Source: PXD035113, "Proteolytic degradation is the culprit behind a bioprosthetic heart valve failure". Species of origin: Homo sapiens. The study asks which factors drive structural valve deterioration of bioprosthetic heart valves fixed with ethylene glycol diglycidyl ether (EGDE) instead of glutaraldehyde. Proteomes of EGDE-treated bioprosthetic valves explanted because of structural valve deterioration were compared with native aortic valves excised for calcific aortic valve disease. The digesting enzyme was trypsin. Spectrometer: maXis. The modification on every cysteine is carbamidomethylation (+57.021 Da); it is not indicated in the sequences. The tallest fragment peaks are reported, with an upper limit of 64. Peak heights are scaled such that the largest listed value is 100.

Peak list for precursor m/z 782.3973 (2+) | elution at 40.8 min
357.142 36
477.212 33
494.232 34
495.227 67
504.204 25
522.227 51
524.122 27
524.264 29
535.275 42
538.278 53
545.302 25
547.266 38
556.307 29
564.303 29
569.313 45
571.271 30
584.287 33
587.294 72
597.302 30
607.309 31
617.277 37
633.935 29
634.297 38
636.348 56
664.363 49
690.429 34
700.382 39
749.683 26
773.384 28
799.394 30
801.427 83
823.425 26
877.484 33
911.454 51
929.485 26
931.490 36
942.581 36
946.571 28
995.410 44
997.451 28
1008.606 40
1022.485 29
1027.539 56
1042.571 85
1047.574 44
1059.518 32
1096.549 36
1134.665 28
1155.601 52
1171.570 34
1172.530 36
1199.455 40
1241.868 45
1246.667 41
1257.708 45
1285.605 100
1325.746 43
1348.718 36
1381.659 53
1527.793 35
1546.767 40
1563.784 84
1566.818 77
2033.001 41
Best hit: TDTGFLQTLGHNLF 0.99
Modifications: none; Calculated monoisotopic mass: 1562.7729 Da; Precursor error: +4.6 ppm; Matched intensity: 30%; Bonds covered: 8 of 13; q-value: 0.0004; Taxon: Homo sapiens
Labelled peaks: 357.142 [b(4)-H2O]; 504.204 [b(5)-H2O]; 522.227 [b(5)]; 587.294 [y(5)]; 634.297 [b(12)-H2O^2]; 700.382 [y(6)]; 773.384 [parent-H2O^2]; 801.427 [y(7)]; 929.485 [y(8)]; 1042.571 [y(9)]; 1171.570 [b(11)]; 1246.667 [y(11)]; 1285.605 [b(12)]; 1381.659 [b(13)-NH3]; 1563.784 [parent]